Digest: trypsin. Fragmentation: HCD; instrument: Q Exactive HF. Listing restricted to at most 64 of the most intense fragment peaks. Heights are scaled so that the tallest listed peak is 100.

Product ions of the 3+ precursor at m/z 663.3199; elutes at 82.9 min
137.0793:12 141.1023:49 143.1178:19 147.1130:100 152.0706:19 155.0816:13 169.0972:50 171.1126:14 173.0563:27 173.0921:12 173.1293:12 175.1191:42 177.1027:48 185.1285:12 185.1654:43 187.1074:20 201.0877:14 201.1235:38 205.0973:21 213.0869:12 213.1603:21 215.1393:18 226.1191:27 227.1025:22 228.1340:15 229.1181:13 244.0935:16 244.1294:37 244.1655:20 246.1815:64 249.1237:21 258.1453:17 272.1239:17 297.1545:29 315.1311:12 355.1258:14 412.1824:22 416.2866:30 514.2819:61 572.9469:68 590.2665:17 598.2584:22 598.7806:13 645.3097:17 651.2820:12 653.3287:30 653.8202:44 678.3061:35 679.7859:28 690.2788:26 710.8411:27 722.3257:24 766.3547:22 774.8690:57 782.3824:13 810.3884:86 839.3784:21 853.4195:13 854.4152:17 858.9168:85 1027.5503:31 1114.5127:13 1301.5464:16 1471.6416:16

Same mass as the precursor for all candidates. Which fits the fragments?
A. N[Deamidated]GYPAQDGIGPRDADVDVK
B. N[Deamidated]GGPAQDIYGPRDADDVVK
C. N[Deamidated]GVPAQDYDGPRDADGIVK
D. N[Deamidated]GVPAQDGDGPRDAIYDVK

Chosen: C (N[Deamidated]GVPAQDYDGPRDADGIVK). In terms of matched b and y ions, the counts are 3 for A, 4 for B, 12 for C and 9 for D.

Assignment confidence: 0.98
Assignments:
147.1130 → y1
173.0563 → b2
244.0935 → int ADG
244.1294 → a3
246.1815 → y2
272.1239 → b3
297.1545 → int PAQ
315.1311 → int AQD
412.1824 → int PAQD
416.2866 → y4
514.2819 → y10^2
572.9469 → y16^3
653.3287 → y12^2
690.2788 → int PAQDYD
710.8411 → y13^2
766.3547 → y14-17^2
774.8690 → y14^2
810.3884 → y15^2
858.9168 → y16^2
1027.5503 → y10